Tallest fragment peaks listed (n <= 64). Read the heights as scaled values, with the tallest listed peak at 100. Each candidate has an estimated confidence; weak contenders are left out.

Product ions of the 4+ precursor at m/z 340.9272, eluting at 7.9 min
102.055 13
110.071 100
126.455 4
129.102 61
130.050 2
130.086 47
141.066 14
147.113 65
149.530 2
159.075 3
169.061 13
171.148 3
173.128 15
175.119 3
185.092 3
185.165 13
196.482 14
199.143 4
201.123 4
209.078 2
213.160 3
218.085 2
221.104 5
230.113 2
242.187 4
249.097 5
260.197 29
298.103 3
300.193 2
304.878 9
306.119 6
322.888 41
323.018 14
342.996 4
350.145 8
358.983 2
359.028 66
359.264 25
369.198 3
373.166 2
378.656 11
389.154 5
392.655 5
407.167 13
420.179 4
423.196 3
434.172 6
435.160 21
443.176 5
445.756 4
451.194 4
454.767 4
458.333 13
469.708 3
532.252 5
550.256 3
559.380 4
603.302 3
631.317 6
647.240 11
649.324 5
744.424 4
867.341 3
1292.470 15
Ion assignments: 110.071 is imm H, 147.113 is y1, 129.102 is y1-H2O, 130.086 is y1-NH3, 260.197 is y2, 359.264 is y3, 435.160 is b4-H2O, 173.128 is internal-TV-CO, 169.061 is b2-H2O, 458.333 is y4, 102.055 is a1, 185.165 is internal-VI-CO, 647.240 is b6-H2O, 350.145 is internal-HPD, 443.176 is b8-H2O^2, 392.655 is b7-H2O^2, 201.123 is internal-TV, 454.767 is y8^2, 451.194 is internal-PDHT, 199.143 is internal-VV, 559.380 is y5, 242.187 is y2-H2O, 445.756 is y8-H2O^2, 213.160 is internal-VI, 298.103 is b3-H2O, 171.148 is internal-VV-CO, 159.075 is a2, 300.193 is internal-TVV, 218.085 is b4-H2O^2
Rank 1: EGEHPDHTVVIK
Certainty: confident
Also possible: nothing close
Mods: none; Monoisotopic mass: 1359.6783 Da; Mass error: +1.0 ppm; Backbone bonds with an ion: 6 of 11; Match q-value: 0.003; Protein: inositol-3-phosphate synthase (SMACR_06543, A0A8S8ZXD5); Organism: Sordaria macrospora; Order not shown by the fragments: E1-H4, P5-H7

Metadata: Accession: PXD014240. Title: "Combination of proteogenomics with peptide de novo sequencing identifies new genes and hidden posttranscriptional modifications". The sample is from Sordaria macrospora. The sample: strain: R19027 (wild type); genotype: wild type; genome: PRJNA391581; material: mycelium; time: 7 days; medium: BMM liquid medium; method: trypsin digestion, pH 8. Peptides were produced with trypsin as the protease.